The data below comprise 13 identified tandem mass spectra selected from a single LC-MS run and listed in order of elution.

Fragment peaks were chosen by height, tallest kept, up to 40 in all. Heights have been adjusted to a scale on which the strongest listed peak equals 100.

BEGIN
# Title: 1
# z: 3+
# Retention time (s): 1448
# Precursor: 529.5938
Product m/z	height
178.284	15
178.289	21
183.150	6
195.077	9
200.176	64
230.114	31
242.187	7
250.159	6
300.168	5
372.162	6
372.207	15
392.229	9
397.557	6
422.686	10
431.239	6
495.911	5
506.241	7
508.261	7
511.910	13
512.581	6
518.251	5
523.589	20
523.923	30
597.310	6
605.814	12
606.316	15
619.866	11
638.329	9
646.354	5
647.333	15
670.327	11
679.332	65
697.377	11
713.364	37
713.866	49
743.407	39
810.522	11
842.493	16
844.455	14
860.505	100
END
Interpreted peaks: 646.354 is y(5); 743.407 is y(6) +P; 372.207 is y(6)^2; 844.455 is y(7) +T; 605.814 is y(11)^2; 679.332 is y(12)^2 +M(ox); 495.911 is y(13)^3 +Q; 230.114 is b(2) +TQ; 372.162 is b(7)^2; 422.686 is b(8)^2 +T; 647.333 is y(12)-64^2; 670.327 is y(12)-18^2; 508.261 is prec-64^3; 523.589 is prec-18^3; 523.923 is prec-18^3 isotope; 606.316 is y(11)^2 isotope
Sequence: TQM(ox)SAAHTPEQITR
Assignment confidence: 0.90
Molecular formula: C64H107N21O24S; Error: +4.9 ppm; Matched intensity: 41%; Cleavages seen: 6 of 13; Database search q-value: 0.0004; Protein match: 2-amino-3-ketobutyrate coenzyme A ligase (kbl, P0AB78); Position in protein: 369-382; Species: Escherichia coli

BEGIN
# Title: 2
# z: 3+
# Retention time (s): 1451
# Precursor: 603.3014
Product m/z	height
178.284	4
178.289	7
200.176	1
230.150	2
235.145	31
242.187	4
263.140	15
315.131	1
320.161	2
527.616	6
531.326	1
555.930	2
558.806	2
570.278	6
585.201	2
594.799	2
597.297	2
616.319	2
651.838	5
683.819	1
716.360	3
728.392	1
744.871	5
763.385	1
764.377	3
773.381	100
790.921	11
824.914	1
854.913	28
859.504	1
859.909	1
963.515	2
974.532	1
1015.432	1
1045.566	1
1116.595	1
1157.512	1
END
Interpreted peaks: 531.326 is y(5); 859.504 is y(8) +KAE; 974.532 is y(9) +D; 1045.566 is y(10) +A; 1116.595 is y(11) +A; 558.806 is y(11)^2; 616.319 is y(12)^2 +D; 651.838 is y(13)^2 +A; 716.360 is y(14)^2 +E; 744.871 is y(15)^2 +G; 773.381 is y(16)^2 +G; 854.913 is y(17)^2 +Y; 570.278 is y(17)^3; 263.140 is b(2) +VY; 320.161 is b(3) +G; 764.377 is y(16)-18^2; 235.145 is a(2); 597.297 is prec-18^3; 315.131 is internal GGEA
Sequence: VYGGEADAADKAEAANKK
Assignment confidence: 0.99
Molecular formula: C76H122N22O29; Error: +4.2 ppm; Matched intensity: 81%; Cleavages seen: 11 of 17; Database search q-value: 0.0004; Protein match: Fumarate reductase flavoprotein subunit (frdA, P00363); Position in protein: 580-597; Species: Escherichia coli

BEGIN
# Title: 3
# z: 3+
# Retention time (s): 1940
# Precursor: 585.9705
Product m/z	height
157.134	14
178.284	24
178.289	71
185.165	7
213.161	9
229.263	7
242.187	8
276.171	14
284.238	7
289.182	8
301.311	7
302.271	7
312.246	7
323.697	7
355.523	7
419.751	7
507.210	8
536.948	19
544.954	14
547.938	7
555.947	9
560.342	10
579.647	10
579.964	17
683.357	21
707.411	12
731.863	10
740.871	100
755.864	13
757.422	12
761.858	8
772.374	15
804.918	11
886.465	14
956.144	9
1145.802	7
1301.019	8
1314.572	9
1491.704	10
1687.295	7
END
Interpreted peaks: 560.342 is y(6); 707.411 is y(7) +F; 683.357 is y(13)^2; 740.871 is y(14)^2 +D; 804.918 is y(15)^2 +K; 536.948 is y(15)^3; 276.171 is b(2) +FK; 755.864 is b(14)^2; 731.863 is y(14)-18^2; 579.964 is prec-18^3
Sequence: FKDESGKEQFSGAVVK
Assignment confidence: 0.90
Molecular formula: C78H122N20O26; Error: +3.3 ppm; Matched intensity: 40%; Cleavages seen: 6 of 15; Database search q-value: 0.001; Protein match: Uncharacterized protein YjeJ (yjeJ, P39279); Position in protein: 202-217; Species: Escherichia coli

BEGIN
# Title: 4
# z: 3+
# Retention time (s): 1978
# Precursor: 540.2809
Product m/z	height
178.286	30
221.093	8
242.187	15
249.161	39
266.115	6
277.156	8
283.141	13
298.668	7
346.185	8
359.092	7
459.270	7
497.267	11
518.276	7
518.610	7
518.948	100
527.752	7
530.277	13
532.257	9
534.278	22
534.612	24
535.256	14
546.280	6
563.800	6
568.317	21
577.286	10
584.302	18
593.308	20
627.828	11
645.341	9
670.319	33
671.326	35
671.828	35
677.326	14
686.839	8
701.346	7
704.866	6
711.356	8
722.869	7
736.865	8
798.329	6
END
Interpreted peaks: 546.280 is y(9)^2; 497.267 is y(12)^3 +RLE; 563.800 is b(9)^2; 627.828 is b(10)^2 +Q; 701.346 is b(11)^2 +M(ox); 736.865 is b(12)^2 +A; 518.948 is prec-64^3; 534.278 is prec-18^3; 534.612 is prec-18^3 isotope
Sequence: ERLEALREEQM(ox)AK
Assignment confidence: 0.90
Molecular formula: C66H115N21O24S; Error: +4.0 ppm; Matched intensity: 31%; Cleavages seen: 6 of 12; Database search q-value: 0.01; Protein match: Glutamate--tRNA ligase (gltX, Q8XBN2); Position in protein: 103-115; Species: Escherichia coli

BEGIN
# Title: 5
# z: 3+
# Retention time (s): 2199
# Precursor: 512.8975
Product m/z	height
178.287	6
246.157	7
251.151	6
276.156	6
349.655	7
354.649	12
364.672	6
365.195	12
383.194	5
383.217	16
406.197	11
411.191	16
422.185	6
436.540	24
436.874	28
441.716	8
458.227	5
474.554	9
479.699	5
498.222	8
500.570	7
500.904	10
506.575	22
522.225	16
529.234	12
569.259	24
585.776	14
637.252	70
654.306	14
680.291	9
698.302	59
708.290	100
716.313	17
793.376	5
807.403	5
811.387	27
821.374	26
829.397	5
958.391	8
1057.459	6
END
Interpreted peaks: 276.156 is y(2) +EK; 522.225 is y(4) +DM; 637.252 is y(5) +D; 708.290 is y(6) +A; 354.649 is y(6)^2; 821.374 is y(7) +L; 411.191 is y(7)^2; 716.313 is b(6); 829.397 is b(7) +L; 498.222 is b(4)-18; 569.259 is b(5)-18; 698.302 is b(6)-18; 349.655 is b(6)-18^2; 811.387 is b(7)-18; 406.197 is b(7)-18^2; 441.716 is b(8)-18^2; 458.227 is internal EKEA
Sequence: EEKEAELADDMEK
Assignment confidence: 0.90
Molecular formula: C62H101N15O28S; Error: +3.0 ppm; Matched intensity: 63%; Cleavages seen: 5 of 12; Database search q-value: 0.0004

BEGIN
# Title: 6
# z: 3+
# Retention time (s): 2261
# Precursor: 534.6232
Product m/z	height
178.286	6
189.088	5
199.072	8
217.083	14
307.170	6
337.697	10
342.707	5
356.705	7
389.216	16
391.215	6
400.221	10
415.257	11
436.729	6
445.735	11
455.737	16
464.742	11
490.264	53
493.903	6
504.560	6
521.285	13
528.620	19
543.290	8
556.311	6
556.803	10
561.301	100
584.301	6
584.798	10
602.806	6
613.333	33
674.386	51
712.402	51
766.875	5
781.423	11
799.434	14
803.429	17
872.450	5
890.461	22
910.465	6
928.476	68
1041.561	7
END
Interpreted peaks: 389.216 is y(3) +NQK; 490.264 is y(4) +T; 561.301 is y(5) +A; 674.386 is y(6) +L; 337.697 is y(6)^2; 803.429 is y(7) +E; 890.461 is y(8) +S; 445.735 is y(8)^2; 556.311 is b(5); 613.333 is b(6) +G; 307.170 is b(6)^2; 712.402 is b(7) +V; 356.705 is b(7)^2; 799.434 is b(8) +S; 400.221 is b(8)^2; 928.476 is b(9) +E; 464.742 is b(9)^2; 1041.561 is b(10) +L; 521.285 is b(10)^2; 556.803 is b(11)^2 +A; 543.290 is y(5)-18; 872.450 is y(8)-18; 436.729 is y(8)-18^2; 781.423 is b(8)-18; 391.215 is b(8)-18^2; 910.465 is b(9)-18; 455.737 is b(9)-18^2; 528.620 is prec-18^3; 189.088 is internal SE-28; 199.072 is internal SE-18; 217.083 is internal SE
Sequence: KLDQAGVSELATNQK
Assignment confidence: 0.99
Molecular formula: C67H116N20O25; Error: +3.6 ppm; Matched intensity: 91%; Cleavages seen: 8 of 14; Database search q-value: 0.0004; Protein match: tRNA (guanine-N(1)-)-methyltransferase (trmD, P0A875); Position in protein: 93-107; Species: Escherichia coli

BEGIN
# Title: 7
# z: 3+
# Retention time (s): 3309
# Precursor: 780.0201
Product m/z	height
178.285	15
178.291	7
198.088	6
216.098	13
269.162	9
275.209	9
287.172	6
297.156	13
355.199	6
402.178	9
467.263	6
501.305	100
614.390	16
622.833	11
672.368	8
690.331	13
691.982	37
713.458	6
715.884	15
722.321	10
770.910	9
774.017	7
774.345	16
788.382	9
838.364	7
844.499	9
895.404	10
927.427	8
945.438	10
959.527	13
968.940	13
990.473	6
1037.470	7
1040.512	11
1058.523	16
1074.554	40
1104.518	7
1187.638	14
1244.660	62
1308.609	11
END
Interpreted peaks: 690.331 is y(5); 990.473 is y(8) +AQT; 1104.518 is y(9) +N; 1308.609 is y(11) +GF; 895.404 is y(16)^2; 968.940 is y(17)^2 +F; 1037.470 is y(18)^2 +H; 691.982 is y(18)^3; 402.178 is b(3) +YTH; 774.345 is b(14)^2; 774.017 is prec-18^3
Sequence: YTHFDAGTHGFNAQTPMWEK
Assignment confidence: 0.90
Molecular formula: C106H144N28O31S; Error: +4.8 ppm; Matched intensity: 23%; Cleavages seen: 8 of 19; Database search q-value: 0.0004; Protein match: UPF0304 protein YfbU (yfbU, Q8XCV1); Position in protein: 117-136; Species: Escherichia coli

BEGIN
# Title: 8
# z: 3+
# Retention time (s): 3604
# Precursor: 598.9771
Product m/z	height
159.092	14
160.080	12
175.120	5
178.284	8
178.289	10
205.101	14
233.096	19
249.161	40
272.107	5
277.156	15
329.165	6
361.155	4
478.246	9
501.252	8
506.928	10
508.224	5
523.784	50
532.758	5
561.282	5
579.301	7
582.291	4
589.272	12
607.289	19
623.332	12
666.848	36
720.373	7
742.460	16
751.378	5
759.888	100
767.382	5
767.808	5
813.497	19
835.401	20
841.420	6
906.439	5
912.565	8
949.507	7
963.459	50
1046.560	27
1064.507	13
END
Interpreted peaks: 175.120 is y(1) +R; 949.507 is y(8); 1046.560 is y(9) +P; 523.784 is y(9)^2; 623.332 is y(11)^2 +AQ; 666.848 is y(12)^2 +S; 759.888 is y(13)^2 +W; 506.928 is y(13)^3; 841.420 is y(14)^2 +Y; 561.282 is y(14)^3; 277.156 is b(2) +LY; 579.301 is y(10)-17^2; 751.378 is y(13)-17^2; 249.161 is a(2); 508.224 is internal YWSA; 159.092 is immonium W
Sequence: LYWSAQPPVHC(cam)PLAR
Assignment confidence: 0.99
Molecular formula: C83H123N23O20S; Error: +3.3 ppm; Matched intensity: 55%; Cleavages seen: 7 of 14; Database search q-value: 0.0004; Protein match: Glucans biosynthesis protein D (mdoD, Q8X9V1); Position in protein: 412-426; Species: Escherichia coli

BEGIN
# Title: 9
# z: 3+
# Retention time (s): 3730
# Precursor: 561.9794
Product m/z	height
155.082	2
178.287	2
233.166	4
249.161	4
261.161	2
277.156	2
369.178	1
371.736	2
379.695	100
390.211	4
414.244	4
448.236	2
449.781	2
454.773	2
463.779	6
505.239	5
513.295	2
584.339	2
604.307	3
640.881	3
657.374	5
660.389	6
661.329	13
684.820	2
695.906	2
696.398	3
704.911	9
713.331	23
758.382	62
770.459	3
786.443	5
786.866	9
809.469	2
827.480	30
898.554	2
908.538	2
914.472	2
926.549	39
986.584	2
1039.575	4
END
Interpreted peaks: 390.211 is y(3) +QSR; 505.239 is y(4) +D; 604.307 is y(5) +V; 661.329 is y(6) +G; 758.382 is y(7) +P; 379.695 is y(7)^2; 914.472 is y(9) +GV; 657.374 is b(5); 770.459 is b(6) +I; 827.480 is b(7) +G; 414.244 is b(7)^2; 926.549 is b(8) +V; 463.779 is b(8)^2; 809.469 is b(7)-18; 908.538 is b(8)-18; 454.773 is b(8)-18^2; 898.554 is a(8); 155.082 is internal PG; 369.178 is internal PGVD
Sequence: KLQTWIGVPGVDQSR
Assignment confidence: 0.99
Molecular formula: C75H122N22O22; Error: +3.5 ppm; Matched intensity: 75%; Cleavages seen: 8 of 14; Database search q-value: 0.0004; Protein match: Cell division protein ZapD (zapD, Q8X988); Position in protein: 73-87; Species: Escherichia coli

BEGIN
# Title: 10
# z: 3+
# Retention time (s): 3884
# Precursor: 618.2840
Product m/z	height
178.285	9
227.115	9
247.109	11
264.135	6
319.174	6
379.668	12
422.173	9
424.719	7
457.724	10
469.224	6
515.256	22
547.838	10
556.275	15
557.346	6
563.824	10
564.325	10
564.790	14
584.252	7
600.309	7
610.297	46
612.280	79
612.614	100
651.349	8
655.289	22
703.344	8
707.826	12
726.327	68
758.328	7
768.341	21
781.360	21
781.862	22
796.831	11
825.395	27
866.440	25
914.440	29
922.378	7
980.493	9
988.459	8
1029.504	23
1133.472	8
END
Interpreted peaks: 227.115 is y(2) +HA; 556.275 is y(5) +SLE; 703.344 is y(6) +F; 914.440 is y(8) +PN; 457.724 is y(8)^2; 707.826 is y(12)^2; 781.360 is y(13)^2 +F; 422.173 is b(3)-17; 758.328 is b(6)-18; 379.668 is b(6)-18^2; 922.378 is b(7)-17; 1133.472 is b(9)-17; 264.135 is a(2); 612.280 is prec-18^3; 612.614 is prec-17^3; 781.862 is y(13)^2 isotope
Sequence: QYFAEHYPNFSLEHA
Assignment confidence: 0.90
Molecular formula: C87H113N21O25; Error: +4.6 ppm; Matched intensity: 47%; Cleavages seen: 6 of 14; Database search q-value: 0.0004; Protein match: HTH-type transcriptional regulator DmlR (dmlR, P76250); Position in protein: 293-307; Species: Escherichia coli

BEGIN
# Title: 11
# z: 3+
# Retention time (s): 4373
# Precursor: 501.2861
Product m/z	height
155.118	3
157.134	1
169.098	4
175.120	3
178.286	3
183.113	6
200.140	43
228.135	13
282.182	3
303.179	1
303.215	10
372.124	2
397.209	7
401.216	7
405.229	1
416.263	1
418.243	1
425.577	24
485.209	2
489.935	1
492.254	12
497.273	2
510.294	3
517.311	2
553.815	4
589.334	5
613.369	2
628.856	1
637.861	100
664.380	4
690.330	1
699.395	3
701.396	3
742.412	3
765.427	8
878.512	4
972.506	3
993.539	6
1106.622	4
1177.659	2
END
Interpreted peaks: 175.120 is y(1) +R; 303.215 is y(2) +K; 418.243 is y(3) +D; 517.311 is y(4) +V; 664.380 is y(5) +F; 765.427 is y(6) +T; 878.512 is y(7) +I; 993.539 is y(8) +D; 497.273 is y(8)^2; 1106.622 is y(9) +L; 553.815 is y(9)^2; 1177.659 is y(10) +A; 589.334 is y(10)^2; 637.861 is y(11)^2 +P; 425.577 is y(11)^3; 228.135 is b(2) +NL; 401.216 is y(3)-17; 628.856 is y(11)-18^2; 200.140 is a(2); 169.098 is internal PA; 282.182 is internal LPA; 397.209 is internal PALD; 510.294 is internal PALDI
Sequence: NLPALDITFVDKR
Assignment confidence: 0.99
Molecular formula: C68H112N18O20; Error: +4.3 ppm; Matched intensity: 84%; Cleavages seen: 11 of 12; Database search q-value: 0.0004; Protein match: Exodeoxyribonuclease I (sbcB, P04995); Position in protein: 390-402; Species: Escherichia coli

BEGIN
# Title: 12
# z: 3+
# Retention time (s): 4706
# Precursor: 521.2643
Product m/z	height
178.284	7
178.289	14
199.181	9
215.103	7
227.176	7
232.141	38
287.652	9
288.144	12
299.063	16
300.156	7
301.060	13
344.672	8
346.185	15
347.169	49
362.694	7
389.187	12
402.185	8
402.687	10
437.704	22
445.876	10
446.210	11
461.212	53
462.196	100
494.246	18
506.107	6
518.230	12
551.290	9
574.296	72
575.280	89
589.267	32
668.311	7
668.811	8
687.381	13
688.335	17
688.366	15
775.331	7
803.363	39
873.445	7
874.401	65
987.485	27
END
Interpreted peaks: 232.141 is y(2) +GR; 346.185 is y(3) +N; 461.212 is y(4) +D; 574.296 is y(5) +L; 287.652 is y(5)^2; 687.381 is y(6) +L; 873.445 is y(8) +DA; 389.187 is b(3) +M(ox)LQ; 518.230 is b(4) +E; 589.267 is b(5) +A; 688.335 is b(6) +V; 803.363 is b(7) +D; 874.401 is b(8) +A; 987.485 is b(9) +L; 199.181 is internal LL-28; 215.103 is internal VD; 227.176 is internal LL; 300.156 is internal EAV
Sequence: M(ox)LQEAVDALLDNGR with an M+1 precursor
Assignment confidence: 0.90
Molecular formula: C64H109N19O24S; Matched intensity: 50%; Cleavages seen: 10 of 13

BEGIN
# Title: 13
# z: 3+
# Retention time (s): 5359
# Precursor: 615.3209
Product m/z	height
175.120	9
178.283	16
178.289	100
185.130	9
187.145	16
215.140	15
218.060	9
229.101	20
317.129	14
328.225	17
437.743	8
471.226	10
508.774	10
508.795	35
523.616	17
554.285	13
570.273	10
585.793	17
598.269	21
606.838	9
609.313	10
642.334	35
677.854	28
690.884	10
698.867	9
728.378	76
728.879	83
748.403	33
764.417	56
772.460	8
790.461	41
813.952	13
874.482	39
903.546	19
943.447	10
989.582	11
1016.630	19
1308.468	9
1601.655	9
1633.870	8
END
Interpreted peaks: 175.120 is y(1) +R; 748.403 is y(6); 989.582 is y(8) +IK; 690.884 is y(11)^2 +DYL; 764.417 is y(12)^2 +F; 813.952 is y(13)^2 +V; 218.060 is b(2) +C(cam)G; 317.129 is b(3) +V; 609.313 is prec-18^3
Sequence: C(cam)GVFDYLIKPIAYER
Assignment confidence: 0.90
Molecular formula: C86H130N20O23S; Error: +3.8 ppm; Matched intensity: 18%; Cleavages seen: 6 of 14; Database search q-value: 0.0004; Protein match: Transcriptional regulatory protein DpiA (dpiA, P0AEF6); Position in protein: 99-113; Species: Escherichia coli

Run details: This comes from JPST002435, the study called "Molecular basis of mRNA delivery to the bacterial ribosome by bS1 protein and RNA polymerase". The material is from Escherichia coli. Sample conditions: fraction: peptide SEC fraction 11. Enzyme: trypsin. MS instrument: Orbitrap Fusion Lumos | fragmentation: HCD.